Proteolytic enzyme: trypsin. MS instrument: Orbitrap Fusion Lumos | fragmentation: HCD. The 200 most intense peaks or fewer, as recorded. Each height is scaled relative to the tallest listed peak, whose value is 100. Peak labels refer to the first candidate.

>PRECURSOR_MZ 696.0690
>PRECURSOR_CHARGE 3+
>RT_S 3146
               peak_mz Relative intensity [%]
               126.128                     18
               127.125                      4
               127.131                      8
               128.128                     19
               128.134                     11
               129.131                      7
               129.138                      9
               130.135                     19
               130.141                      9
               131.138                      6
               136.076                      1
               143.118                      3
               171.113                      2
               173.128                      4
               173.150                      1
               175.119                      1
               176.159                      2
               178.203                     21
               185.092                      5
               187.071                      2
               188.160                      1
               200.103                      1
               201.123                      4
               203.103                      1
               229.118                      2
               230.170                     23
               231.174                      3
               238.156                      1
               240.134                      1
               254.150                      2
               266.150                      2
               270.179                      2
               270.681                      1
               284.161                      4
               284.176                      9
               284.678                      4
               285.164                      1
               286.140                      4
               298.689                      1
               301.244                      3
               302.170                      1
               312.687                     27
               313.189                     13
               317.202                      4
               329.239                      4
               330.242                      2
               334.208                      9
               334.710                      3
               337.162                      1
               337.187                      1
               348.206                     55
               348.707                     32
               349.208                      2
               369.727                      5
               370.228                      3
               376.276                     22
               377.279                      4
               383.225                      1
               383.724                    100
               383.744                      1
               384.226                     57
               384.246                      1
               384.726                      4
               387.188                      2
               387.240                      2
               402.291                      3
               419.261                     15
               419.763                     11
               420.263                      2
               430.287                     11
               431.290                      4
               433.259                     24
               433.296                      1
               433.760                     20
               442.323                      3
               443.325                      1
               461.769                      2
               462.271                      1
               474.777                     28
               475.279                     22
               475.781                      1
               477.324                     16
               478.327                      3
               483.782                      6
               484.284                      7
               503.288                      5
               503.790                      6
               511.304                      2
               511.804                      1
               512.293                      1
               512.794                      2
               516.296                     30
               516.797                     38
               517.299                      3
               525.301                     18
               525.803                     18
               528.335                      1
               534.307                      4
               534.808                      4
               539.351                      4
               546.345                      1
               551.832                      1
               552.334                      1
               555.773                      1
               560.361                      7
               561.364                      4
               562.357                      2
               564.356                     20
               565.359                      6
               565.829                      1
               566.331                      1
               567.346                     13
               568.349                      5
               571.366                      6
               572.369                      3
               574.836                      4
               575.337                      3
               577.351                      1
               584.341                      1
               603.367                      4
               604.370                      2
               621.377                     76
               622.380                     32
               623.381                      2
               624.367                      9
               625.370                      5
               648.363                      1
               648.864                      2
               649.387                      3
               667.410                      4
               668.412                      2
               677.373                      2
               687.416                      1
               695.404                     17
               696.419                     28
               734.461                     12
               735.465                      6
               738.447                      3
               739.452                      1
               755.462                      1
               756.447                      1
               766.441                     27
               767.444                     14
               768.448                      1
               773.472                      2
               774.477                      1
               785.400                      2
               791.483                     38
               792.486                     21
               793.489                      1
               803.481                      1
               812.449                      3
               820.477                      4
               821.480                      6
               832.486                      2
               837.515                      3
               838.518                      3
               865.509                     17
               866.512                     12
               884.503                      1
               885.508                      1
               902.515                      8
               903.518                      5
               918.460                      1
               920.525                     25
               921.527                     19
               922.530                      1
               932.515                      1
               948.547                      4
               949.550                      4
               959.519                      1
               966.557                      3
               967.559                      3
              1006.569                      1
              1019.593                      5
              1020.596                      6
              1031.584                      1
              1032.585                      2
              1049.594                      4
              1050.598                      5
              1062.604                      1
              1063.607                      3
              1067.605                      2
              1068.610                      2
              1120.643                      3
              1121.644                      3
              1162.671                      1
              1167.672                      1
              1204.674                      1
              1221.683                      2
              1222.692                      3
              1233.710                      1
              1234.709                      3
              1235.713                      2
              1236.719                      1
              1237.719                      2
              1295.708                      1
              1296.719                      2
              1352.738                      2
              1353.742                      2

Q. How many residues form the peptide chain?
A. It contains 17 residues.

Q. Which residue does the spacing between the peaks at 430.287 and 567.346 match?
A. Taking the difference yields 137.059, in agreement with histidine (H), residue mass 137.059.

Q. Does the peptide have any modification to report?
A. Yes, this peptide has a TMT 6/10/11-plex tag on the N-terminus and a TMT 6/10/11-plex tag on K17.

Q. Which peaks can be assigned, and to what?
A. 126.128 is reporter ion | 127.125 is reporter ion | 127.131 is reporter ion | 128.128 is reporter ion | 128.134 is reporter ion | 129.131 is reporter ion | 129.138 is reporter ion | 130.135 is reporter ion | 130.141 is reporter ion | 131.138 is reporter ion | 143.118 is internal AV-CO | 171.113 is internal AV | 173.128 is internal VT-CO | 185.092 is internal TT-H2O | 187.071 is internal EG | 200.103 is internal GAA | 201.123 is internal VT | 203.103 is internal TT | 229.118 is internal VE | 230.170 is whole tag | 231.174 is whole tag 13C | 284.161 is internal VTT-H2O | 284.176 is b3(2+) | 284.678 is b3(2+) 13C | 285.164 is internal VTT-H2O 13C | 286.140 is internal VEG | 302.170 is internal VTT | 312.687 is b4(2+) | 313.189 is b4(2+) 13C | 317.202 is b1 | 337.162 is internal HGAA | 348.206 is b5(2+) | 348.707 is b5(2+) 13C | 349.208 is b5(2+) 13C2 | 376.276 is y1 | 377.279 is y1 13C | 383.724 is b6(2+) | 384.226 is b6(2+) 13C | 384.726 is b6(2+) 13C2 | 387.188 is internal TVEG | 387.240 is y6-H2O(2+) | 402.291 is a2 | 430.287 is b2 | 431.290 is b2 13C | 433.259 is b7(2+) | 433.760 is b7(2+) 13C | 474.777 is b8-H2O(2+) | 475.279 is b8-H2O(2+) 13C | 475.781 is b8-H2O(2+) 13C2 | 477.324 is y2 | 478.327 is y2 13C | 483.782 is b8(2+) | 484.284 is b8(2+) 13C | 525.301 is b9-H2O(2+) | 525.803 is b9-H2O(2+) 13C | 534.307 is b9(2+) | 534.808 is b9(2+) 13C | 539.351 is a3 | 546.345 is y3-H2O | 564.356 is y3 | 565.359 is y3 13C | 567.346 is b3 | 568.349 is b3 13C | 574.836 is b10-H2O(2+) | 575.337 is b10-H2O(2+) 13C | 603.367 is y4-H2O | 604.370 is y4-H2O 13C | 621.377 is y4 | 622.380 is y4 13C | 623.381 is y4 13C2 | 624.367 is b4 | 625.370 is b4 13C | 648.363 is b11(2+) | 648.864 is b11(2+) 13C | 734.461 is y5 | 735.465 is y5 13C | 738.447 is a6 | 739.452 is a6 13C | 766.441 is b6 | 767.444 is b6 13C | 768.448 is b6 13C2 | 773.472 is y6-H2O | 774.477 is y6-H2O 13C | 791.483 is y6 | 792.486 is y6 13C | 793.489 is y6 13C2 | 837.515 is a7 | 838.518 is a7 13C | 865.509 is b7 | 866.512 is b7 13C | 885.508 is y16(2+) | 902.515 is y7-H2O | 903.518 is y7-H2O 13C | 920.525 is y7 | 921.527 is y7 13C | 922.530 is y7 13C2 | 948.547 is b8-H2O | 949.550 is b8-H2O 13C | 966.557 is b8 | 967.559 is b8 13C | 1019.593 is y8 | 1020.596 is y8 13C | 1049.594 is b9-H2O | 1050.598 is b9-H2O 13C | 1067.605 is b9 | 1068.610 is b9 13C | 1120.643 is y9 | 1121.644 is y9 13C | 1221.683 is y10 | 1222.692 is y10 13C | 1295.708 is b11 | 1296.719 is b11 13C | 1352.738 is b12 | 1353.742 is b12 13C

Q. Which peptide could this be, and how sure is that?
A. [TMT6plex]-SLHGAAVTTVEGIGSTK[TMT6plex]
Conf.: 0.99

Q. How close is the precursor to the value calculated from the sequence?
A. The error is +0.8 ppm relative to the theoretical m/z of 696.0685.

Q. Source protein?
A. Aldehyde oxidase 3 (Aox3, G3X982), residues 83 to 99.